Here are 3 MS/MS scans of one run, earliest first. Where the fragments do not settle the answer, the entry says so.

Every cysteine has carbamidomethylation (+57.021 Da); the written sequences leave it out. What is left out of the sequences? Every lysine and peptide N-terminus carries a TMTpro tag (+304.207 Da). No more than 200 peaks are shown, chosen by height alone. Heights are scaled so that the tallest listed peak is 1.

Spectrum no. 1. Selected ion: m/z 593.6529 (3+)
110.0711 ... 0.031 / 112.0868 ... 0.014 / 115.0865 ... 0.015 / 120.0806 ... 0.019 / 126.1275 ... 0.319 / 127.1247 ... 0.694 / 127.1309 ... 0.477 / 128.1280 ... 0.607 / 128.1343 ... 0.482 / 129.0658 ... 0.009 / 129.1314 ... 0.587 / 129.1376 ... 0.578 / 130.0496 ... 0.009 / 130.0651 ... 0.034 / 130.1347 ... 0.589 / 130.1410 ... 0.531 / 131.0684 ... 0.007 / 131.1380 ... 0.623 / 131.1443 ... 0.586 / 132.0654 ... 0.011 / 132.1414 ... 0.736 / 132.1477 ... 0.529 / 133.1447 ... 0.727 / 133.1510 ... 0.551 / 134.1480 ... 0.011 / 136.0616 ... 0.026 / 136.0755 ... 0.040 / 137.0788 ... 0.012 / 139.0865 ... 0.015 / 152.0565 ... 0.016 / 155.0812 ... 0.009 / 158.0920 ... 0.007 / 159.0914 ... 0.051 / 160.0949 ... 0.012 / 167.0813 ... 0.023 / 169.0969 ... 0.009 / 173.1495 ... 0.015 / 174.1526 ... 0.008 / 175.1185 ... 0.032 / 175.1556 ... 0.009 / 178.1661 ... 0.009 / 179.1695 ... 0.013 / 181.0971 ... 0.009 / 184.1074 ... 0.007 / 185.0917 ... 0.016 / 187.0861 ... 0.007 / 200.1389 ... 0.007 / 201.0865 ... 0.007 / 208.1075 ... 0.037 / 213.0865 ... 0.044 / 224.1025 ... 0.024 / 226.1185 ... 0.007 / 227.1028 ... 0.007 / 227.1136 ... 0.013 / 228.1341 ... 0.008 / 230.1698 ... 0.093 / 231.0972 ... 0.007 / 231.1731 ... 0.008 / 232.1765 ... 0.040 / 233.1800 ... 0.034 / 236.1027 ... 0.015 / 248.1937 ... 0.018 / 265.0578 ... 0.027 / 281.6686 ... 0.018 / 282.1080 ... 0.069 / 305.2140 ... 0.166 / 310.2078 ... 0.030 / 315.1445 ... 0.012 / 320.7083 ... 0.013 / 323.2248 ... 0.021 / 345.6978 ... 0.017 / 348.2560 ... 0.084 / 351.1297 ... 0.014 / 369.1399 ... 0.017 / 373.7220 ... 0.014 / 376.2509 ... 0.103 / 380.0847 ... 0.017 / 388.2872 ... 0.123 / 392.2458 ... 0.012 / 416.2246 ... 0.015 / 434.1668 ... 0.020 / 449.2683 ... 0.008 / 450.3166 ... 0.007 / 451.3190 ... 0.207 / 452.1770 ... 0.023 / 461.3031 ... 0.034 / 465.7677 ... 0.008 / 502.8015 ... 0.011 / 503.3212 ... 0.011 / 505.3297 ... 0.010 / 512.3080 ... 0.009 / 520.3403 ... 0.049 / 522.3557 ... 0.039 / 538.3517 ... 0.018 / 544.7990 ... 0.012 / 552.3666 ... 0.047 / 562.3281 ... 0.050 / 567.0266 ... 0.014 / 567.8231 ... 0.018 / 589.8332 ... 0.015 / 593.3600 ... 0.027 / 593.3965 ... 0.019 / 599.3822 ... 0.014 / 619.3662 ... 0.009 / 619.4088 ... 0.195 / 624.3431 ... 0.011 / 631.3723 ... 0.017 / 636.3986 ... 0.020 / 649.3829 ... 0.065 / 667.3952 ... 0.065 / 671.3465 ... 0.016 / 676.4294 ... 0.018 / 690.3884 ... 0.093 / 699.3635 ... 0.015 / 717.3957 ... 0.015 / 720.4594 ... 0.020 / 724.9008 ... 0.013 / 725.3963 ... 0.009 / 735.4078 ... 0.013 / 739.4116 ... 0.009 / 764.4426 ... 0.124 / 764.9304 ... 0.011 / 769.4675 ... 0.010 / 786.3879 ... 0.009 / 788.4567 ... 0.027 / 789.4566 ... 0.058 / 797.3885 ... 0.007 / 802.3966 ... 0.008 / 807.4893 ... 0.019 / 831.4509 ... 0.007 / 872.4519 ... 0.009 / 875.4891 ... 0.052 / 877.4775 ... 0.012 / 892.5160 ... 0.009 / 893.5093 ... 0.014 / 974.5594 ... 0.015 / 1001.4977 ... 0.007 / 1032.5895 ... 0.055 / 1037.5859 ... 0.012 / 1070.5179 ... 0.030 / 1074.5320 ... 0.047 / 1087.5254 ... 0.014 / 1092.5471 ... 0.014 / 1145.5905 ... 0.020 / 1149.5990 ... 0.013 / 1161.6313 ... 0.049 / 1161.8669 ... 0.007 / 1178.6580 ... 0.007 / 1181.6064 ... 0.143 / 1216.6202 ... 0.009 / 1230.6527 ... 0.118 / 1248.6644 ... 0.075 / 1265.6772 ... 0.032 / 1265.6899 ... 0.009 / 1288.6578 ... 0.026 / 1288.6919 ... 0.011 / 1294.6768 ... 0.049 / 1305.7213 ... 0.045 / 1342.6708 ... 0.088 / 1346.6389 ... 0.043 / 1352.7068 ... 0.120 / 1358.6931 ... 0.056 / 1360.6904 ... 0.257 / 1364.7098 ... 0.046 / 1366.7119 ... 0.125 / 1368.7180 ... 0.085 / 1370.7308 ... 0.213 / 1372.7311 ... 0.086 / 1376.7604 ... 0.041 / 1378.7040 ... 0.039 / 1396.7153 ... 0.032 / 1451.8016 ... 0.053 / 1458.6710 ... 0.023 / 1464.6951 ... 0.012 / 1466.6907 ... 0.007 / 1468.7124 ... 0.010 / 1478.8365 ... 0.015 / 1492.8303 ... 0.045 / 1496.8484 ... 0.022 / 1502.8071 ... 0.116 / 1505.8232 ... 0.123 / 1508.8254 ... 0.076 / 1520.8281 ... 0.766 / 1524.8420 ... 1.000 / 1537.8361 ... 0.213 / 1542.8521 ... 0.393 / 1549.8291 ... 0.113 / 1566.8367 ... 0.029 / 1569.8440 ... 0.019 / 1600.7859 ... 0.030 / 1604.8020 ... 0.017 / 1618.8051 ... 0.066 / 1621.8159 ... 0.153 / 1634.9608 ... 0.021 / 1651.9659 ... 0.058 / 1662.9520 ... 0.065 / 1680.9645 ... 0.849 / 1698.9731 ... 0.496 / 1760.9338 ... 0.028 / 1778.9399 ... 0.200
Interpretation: AWQVSRES[Phospho]K
Match probability: 50%
Next best: AWQVS[Phospho]RESK (40%)
Localization is not certain.
Fragment matches for the leading candidate: 112.0868 [imm R-NH3]; 126.1275 [tag reporter]; 127.1247 [tag reporter]; 127.1309 [tag reporter]; 128.1280 [tag reporter]; 128.1343 [tag reporter]; 129.1314 [tag reporter]; 129.1376 [tag reporter]; 130.1347 [tag reporter]; 130.1410 [tag reporter]; 131.1380 [tag reporter]; 131.1443 [tag reporter]; 132.1414 [tag reporter]; 132.1477 [tag reporter]; 133.1447 [tag reporter]; 133.1510 [tag reporter]; 134.1480 [tag reporter]; 159.0914 [imm W]; 160.0949 [imm W isotope]; 305.2140 [cleaved tag]; 348.2560 [a1]; 376.2509 [b1]; 451.3190 [y1]; 520.3403 [y2-H3PO4]; 562.3281 [b2]; 649.3829 [y3-H3PO4]; 690.3884 [b3]; 789.4566 [b4]; 892.5160 [y5-H3PO4]; 1032.5895 [b6]; 1161.6313 [b7]; 1230.6527 [b8-H3PO4]; 1305.7213 [y8-H3PO4]; 1778.9399 [prec]

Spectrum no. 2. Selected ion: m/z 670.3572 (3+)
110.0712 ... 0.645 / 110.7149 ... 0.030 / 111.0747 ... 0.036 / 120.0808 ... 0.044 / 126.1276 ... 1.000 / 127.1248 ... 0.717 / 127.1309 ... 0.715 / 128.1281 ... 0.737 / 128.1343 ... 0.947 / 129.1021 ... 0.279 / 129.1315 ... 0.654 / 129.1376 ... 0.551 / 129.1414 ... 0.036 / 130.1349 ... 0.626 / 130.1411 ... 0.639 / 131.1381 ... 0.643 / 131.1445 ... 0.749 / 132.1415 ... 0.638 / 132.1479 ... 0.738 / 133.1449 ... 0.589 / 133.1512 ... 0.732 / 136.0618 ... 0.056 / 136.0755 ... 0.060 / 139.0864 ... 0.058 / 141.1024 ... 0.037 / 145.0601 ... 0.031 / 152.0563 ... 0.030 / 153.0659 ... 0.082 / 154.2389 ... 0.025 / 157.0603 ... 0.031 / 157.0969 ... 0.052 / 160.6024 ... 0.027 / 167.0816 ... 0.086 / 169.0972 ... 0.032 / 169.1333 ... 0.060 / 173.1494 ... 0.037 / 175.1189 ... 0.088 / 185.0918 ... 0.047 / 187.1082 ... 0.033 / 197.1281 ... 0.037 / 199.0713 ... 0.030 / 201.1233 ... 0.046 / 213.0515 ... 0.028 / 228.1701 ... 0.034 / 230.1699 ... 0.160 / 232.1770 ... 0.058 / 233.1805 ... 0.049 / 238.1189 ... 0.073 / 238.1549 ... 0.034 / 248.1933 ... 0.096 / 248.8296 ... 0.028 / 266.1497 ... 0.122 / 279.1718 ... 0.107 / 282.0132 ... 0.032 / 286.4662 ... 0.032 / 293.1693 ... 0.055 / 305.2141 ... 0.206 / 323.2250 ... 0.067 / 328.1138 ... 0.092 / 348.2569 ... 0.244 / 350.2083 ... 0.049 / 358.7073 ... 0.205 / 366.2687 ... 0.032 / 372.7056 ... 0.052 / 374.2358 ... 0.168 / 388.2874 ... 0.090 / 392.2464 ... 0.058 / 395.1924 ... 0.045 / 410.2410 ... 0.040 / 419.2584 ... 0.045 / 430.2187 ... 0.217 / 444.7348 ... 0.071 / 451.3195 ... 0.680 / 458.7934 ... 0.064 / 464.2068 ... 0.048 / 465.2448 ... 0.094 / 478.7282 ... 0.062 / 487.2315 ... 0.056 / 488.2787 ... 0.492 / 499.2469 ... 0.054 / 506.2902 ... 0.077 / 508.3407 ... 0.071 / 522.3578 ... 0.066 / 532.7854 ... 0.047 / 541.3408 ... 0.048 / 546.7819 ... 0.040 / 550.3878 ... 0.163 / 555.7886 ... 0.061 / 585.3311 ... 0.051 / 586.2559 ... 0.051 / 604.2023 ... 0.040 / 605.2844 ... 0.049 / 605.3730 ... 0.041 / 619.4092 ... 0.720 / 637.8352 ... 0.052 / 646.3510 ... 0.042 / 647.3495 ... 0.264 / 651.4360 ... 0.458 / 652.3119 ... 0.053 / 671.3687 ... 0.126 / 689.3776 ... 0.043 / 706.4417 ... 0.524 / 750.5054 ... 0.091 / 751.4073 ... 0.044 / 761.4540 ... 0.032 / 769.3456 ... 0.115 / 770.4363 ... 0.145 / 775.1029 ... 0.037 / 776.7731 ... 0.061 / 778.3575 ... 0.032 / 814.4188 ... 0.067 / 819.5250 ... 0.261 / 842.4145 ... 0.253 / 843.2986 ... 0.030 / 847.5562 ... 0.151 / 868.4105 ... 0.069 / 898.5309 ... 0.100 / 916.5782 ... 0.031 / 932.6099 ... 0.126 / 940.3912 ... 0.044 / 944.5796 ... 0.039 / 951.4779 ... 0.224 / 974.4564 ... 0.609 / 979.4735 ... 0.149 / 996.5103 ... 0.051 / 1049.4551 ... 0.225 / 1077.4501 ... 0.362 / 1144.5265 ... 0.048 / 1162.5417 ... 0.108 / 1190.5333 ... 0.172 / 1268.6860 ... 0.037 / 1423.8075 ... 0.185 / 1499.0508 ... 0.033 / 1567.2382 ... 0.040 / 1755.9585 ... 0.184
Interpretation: GGS[Phospho]PPCHLLSPAK
Match probability: 99%
PTMs: phosphorylation on S3 | Formula: C73[13C]14H144N19[15N]4O26PS | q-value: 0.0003 | Residues the ladder does not order: G1-G2, P4-C6
Fragment matches: 110.0712 [imm H]; 111.0747 [imm H isotope]; 126.1276 [tag reporter]; 127.1248 [tag reporter]; 127.1309 [tag reporter]; 128.1281 [tag reporter]; 128.1343 [tag reporter]; 129.1315 [tag reporter]; 129.1376 [tag reporter]; 129.1414 [tag reporter]; 130.1349 [tag reporter]; 130.1411 [tag reporter]; 131.1381 [tag reporter]; 131.1445 [tag reporter]; 132.1415 [tag reporter]; 132.1479 [tag reporter]; 133.1449 [tag reporter]; 133.1512 [tag reporter]; 305.2141 [cleaved tag]; 419.2584 [b2]; 451.3195 [y1]; 488.2787 [b3-H3PO4]; 522.3578 [y2]; 546.7819 [b8-H3PO4++]; 585.3311 [b4-H3PO4]; 586.2559 [b3]; 605.2844 [internal-PPCHL]; 619.4092 [y3]; 652.3119 [b9++]; 706.4417 [y4]; 819.5250 [y5]; 842.4145 [b6-H3PO4]; 932.6099 [y6]; 940.3912 [b6]; 979.4735 [b7-H3PO4]; 1049.4551 [a7]; 1077.4501 [b7]; 1162.5417 [a8]; 1190.5333 [b8]; 1423.8075 [y10]

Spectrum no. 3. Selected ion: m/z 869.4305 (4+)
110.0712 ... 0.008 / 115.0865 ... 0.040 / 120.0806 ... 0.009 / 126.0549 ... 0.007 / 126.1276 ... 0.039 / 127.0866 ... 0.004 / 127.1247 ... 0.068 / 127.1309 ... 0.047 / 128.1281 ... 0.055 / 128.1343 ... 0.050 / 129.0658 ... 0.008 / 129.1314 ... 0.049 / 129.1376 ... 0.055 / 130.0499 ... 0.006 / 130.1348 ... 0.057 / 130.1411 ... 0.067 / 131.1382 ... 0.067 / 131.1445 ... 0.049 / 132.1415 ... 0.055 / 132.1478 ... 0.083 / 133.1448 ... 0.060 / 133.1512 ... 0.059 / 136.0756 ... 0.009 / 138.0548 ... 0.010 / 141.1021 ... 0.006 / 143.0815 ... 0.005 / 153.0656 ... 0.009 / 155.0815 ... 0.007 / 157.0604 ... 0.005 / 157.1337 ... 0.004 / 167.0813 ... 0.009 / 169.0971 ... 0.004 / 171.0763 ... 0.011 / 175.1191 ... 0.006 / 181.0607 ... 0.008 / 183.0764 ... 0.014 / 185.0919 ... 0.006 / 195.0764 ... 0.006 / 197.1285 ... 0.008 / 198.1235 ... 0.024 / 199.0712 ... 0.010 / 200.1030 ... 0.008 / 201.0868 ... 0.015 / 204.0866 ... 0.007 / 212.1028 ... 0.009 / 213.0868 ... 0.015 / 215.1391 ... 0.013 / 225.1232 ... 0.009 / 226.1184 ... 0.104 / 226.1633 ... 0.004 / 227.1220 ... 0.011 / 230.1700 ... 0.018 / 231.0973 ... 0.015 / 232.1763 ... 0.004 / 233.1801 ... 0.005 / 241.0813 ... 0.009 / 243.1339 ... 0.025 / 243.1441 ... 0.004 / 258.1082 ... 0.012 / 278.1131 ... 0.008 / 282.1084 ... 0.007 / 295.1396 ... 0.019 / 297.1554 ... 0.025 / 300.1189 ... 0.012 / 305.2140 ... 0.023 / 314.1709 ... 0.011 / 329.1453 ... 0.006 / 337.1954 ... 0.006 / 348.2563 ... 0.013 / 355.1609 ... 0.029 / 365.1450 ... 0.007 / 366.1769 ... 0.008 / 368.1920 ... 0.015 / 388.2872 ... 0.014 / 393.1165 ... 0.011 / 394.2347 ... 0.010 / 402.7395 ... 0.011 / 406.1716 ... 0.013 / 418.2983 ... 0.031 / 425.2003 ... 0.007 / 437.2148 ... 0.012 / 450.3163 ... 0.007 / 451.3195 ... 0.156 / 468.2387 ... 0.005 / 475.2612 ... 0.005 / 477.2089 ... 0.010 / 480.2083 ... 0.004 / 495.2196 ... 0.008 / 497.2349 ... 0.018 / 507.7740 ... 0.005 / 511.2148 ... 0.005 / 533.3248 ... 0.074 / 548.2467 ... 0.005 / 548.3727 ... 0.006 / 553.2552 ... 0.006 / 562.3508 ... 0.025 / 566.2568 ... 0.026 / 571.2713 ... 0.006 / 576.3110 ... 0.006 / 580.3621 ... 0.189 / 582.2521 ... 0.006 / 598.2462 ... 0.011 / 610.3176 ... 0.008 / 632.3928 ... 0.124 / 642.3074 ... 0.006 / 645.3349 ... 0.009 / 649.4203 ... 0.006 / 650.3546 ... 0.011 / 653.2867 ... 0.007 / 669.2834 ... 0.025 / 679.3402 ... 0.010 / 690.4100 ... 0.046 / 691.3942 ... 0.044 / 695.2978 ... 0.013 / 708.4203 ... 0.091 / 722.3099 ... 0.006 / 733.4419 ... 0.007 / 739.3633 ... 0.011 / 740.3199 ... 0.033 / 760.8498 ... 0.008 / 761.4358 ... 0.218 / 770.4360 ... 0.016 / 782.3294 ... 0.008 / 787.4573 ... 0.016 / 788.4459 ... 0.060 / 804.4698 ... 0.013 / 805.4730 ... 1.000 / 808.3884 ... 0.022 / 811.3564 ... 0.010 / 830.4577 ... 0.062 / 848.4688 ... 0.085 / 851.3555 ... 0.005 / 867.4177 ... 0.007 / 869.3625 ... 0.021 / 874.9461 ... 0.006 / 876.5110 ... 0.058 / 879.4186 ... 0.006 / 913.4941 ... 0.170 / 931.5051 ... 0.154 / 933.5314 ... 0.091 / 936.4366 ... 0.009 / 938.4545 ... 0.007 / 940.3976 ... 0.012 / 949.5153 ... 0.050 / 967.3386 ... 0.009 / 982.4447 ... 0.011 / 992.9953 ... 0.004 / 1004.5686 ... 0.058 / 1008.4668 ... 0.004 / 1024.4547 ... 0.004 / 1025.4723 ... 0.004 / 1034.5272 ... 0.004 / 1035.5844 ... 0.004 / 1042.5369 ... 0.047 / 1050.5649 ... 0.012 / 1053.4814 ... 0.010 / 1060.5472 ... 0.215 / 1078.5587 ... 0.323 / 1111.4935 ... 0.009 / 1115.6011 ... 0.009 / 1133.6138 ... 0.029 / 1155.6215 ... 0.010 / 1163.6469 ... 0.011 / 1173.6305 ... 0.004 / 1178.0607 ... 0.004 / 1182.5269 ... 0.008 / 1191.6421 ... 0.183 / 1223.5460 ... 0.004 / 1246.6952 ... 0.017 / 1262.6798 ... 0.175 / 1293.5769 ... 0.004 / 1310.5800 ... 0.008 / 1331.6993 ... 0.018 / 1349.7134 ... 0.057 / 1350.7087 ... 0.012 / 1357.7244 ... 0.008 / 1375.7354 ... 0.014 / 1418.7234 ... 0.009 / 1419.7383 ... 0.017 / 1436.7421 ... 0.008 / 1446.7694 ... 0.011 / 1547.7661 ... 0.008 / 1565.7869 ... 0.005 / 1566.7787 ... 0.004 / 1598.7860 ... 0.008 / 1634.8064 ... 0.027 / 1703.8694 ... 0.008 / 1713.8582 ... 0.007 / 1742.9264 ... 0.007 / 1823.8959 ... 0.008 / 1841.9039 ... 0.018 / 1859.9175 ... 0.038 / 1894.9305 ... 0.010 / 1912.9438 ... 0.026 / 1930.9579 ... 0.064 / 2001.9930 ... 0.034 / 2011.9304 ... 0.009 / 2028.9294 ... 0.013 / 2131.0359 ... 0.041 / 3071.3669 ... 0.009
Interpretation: IDVESTELASSES[Phospho]PQAAELEAGAPQEK
Match probability: 85%
Next best: IDVESTELASS[Phospho]ESPQAAELEAGAPQEK (15%)
Localization is not certain.
PTMs: phosphorylation on S13 | Formula: C132[13C]14H239N32[15N]4O58P | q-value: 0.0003 | Residues the ladder does not order: P14-A16
Fragment matches for the leading candidate: 115.0865 [internal-AA-CO]; 126.1276 [tag reporter]; 127.1247 [tag reporter]; 127.1309 [tag reporter]; 128.1281 [tag reporter]; 128.1343 [tag reporter]; 129.0658 [internal-AG]; 129.1314 [tag reporter]; 129.1376 [tag reporter]; 130.1348 [tag reporter]; 130.1411 [tag reporter]; 131.1382 [tag reporter]; 131.1445 [tag reporter]; 132.1415 [tag reporter]; 132.1478 [tag reporter]; 133.1448 [tag reporter]; 133.1512 [tag reporter]; 141.1021 [internal-AP-CO]; 143.0815 [internal-AA]; 169.0971 [internal-AP]; 183.0764 [internal-AE-H2O]; 198.1235 [internal-PQ-CO]; 200.1030 [internal-QA]; 201.0868 [internal-AE]; 213.0868 [internal-TE-H2O]; 215.1391 [internal-EL-CO]; 225.1232 [internal-EL-H2O]; 226.1184 [internal-PQ]; 226.1633 [y1++]; 227.1220 [internal-PQ isotope]; 231.0973 [internal-TE]; 243.1339 [internal-EL]; 258.1082 [internal-QE]; 297.1554 [internal-PQA]; 305.2140 [cleaved tag]; 314.1709 [internal-ELA]; 329.1453 [internal-EAGA]; 355.1609 [internal-PQE]; 368.1920 [internal-PQAA]; 393.1165 [internal-S[Phospho]PQ]; 394.2347 [y4-H2O++]; 418.2983 [b1]; 451.3195 [y1]; 497.2349 [internal-PQAAE]; 533.3248 [b2]; 562.3508 [y2-H2O]; 580.3621 [y2]; 610.3176 [internal-PQAAEL]; 632.3928 [b3]; 690.4100 [y3-H2O]; 691.3942 [y3-NH3]; 708.4203 [y3]; 733.4419 [a4]; 761.4358 [b4]; 787.4573 [y4-H2O]; 788.4459 [y4-NH3]; 805.4730 [y4]; 830.4577 [b5-H2O]; 848.4688 [b5]; 876.5110 [y5]; 931.5051 [b6-H2O]; 933.5314 [y6]; 949.5153 [b6]; 1004.5686 [y7]; 1050.5649 [a7]; 1060.5472 [b7-H2O]; 1078.5587 [b7]; 1115.6011 [y8-H2O]; 1133.6138 [y8]; 1163.6469 [a8]; 1173.6305 [b8-H2O]; 1191.6421 [b8]; 1246.6952 [y9]; 1262.6798 [b9]; 1331.6993 [b10-H2O]; 1349.7134 [b10]; 1350.7087 [b10 isotope]; 1357.7244 [y10-H2O]; 1375.7354 [y10]; 1418.7234 [b11-H2O]; 1436.7421 [b11]; 1446.7694 [y11]; 1547.7661 [b12-H2O]; 1565.7869 [b12]; 1566.7787 [b12 isotope]; 1634.8064 [b13-H3PO4]; 1742.9264 [y14]; 1859.9175 [b15-H3PO4]; 1930.9579 [b16-H3PO4]; 2001.9930 [b17-H3PO4]; 2028.9294 [b16]; 2131.0359 [b18-H3PO4]

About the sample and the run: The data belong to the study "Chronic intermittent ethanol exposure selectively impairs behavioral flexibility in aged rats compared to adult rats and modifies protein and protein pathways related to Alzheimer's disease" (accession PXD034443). The material is from Rattus norvegicus. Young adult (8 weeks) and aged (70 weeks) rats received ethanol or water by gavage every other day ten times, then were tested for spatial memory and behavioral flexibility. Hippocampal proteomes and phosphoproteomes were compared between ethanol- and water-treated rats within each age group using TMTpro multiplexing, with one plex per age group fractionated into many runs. Conditions of this sample: material: hippocampus; time: aged (70 weeks old at start); extract: phosphopeptide enrichment; tmt mix: ethanol gavage and water gavage rats; fraction: 5. Digestion of the proteins employed trypsin. The instrument used was Q Exactive HF.